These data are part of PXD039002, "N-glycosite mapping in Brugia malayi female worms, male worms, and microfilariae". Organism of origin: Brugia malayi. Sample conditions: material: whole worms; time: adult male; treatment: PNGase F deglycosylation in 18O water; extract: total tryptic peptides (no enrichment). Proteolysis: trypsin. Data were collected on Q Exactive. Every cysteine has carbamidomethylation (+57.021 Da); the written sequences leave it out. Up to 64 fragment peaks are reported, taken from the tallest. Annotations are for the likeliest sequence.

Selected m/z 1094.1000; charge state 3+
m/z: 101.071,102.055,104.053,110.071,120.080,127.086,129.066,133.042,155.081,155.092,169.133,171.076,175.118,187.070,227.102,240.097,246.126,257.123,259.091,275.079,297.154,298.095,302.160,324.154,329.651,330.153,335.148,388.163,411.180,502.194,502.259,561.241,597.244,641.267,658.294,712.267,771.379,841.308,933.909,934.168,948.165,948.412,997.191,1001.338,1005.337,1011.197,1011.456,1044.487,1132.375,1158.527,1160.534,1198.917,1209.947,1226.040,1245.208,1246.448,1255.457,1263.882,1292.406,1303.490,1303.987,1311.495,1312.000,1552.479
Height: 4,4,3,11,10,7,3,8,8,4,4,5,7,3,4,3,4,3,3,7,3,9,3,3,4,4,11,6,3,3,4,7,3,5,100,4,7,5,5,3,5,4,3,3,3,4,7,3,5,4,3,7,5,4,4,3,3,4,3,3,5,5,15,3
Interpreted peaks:
175.118 → y1
335.148 → y2
561.241 → y4
658.294 → y5
329.651 → y5²⁺
771.379 → y6
1044.487 → y8
1158.527 → y9
298.095 → b2
411.180 → b3
597.244 → b5
712.267 → b6
841.308 → b7
1001.338 → b8
1132.375 → b9
1292.406 → b10
1005.337 → b17²⁺
1198.917 → b20²⁺
1255.457 → b21²⁺
1312.000 → b22²⁺
641.267 → y5-NH3
1246.448 → b21-H2O²⁺
1303.490 → b22-NH3²⁺
187.070 → internal GE
227.102 → internal PE
259.091 → internal Q[Deamidated]E
275.079 → internal NC
324.154 → internal PPE
388.163 → internal INC
102.055 → immonium E
104.053 → immonium M
110.071 → immonium H
133.042 → immonium C(cam)
1303.987 → b22-NH3²⁺ iso1
Best candidate: HCIGEDECMCSGDAQ[Deamidated]EEINCLLPPECR - medium; HCIGEDECMCSGDAQEEIN[Deamidated]CLLPPECR - very low
These differ only in where the modification sits.